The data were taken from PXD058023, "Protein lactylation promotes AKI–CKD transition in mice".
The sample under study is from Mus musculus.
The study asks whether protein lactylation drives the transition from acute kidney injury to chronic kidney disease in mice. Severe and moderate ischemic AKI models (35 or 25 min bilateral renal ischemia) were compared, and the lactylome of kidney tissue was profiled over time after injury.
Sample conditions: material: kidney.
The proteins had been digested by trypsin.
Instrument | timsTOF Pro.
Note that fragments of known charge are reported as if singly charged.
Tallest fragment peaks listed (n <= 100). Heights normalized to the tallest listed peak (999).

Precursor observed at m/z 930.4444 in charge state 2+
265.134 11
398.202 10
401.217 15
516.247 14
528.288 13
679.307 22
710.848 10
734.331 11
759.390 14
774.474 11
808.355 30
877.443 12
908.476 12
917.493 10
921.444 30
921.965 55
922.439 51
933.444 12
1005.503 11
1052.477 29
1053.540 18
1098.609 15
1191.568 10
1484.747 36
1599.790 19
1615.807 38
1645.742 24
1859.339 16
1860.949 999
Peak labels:
ion	m/z
y3	401.217
y4	516.247
y5	679.307
y6	808.355
y7	921.444
b7-NH3	922.439
y8	1052.477
y12	1645.742
Best match: TIYESK(hib)MIEYDPER (40%)